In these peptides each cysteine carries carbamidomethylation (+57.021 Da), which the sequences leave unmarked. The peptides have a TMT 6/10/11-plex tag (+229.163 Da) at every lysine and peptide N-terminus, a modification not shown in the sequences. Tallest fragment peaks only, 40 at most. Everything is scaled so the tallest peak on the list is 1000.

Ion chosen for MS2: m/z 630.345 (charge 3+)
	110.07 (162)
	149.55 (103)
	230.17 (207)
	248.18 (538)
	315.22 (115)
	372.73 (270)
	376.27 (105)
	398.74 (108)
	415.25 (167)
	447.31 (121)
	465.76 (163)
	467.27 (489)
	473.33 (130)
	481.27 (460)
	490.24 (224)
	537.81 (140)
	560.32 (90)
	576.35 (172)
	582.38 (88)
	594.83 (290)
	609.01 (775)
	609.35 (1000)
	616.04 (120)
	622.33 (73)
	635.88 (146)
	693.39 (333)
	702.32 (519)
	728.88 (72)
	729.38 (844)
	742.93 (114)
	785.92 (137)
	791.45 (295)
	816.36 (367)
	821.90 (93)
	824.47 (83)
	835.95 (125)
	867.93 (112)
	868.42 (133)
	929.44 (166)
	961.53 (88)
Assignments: cleaved tag = 230.17, y3++ = 315.22, y4++ = 372.73, y1 = 376.27, y6++ = 465.76, y2 = 473.33, b4-CH4SO = 582.38, prec-CH4SO+++ = 609.01, prec-CH4SO+++ iso1 = 609.35, y9++ = 622.33
Proposed peptide: M(ox)GLVPTDADDRPK, probability 90%
PTMs: oxidation on M1; Calculated monoisotopic mass: 1888.0130 Da; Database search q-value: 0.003; Source protein: Peptidyl-prolyl cis-trans isomerase (CTHT_0014950, G0S1V3)

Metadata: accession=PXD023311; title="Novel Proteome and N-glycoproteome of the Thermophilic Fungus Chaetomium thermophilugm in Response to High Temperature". Organism of origin: Thermochaetoides thermophila. The study asks how the thermophilic fungus Chaetomium thermophilum adapts to high temperature. Mycelia grown for 3 days at the minimum, optimum and maximum growth temperatures (30, 50 and 55 °C) were compared by TMT-labelled quantitative proteomics and HILIC-enriched N-glycoproteomics. Sample conditions: strain: CGMCC 3.17990; material: mycelium; medium: CCM medium; time: 3 days growth; temperature: 30, 50 and 55 °C mixed in one TMT set; fraction: 12. Digestion enzyme: trypsin. Acquired on Q Exactive Plus with HCD.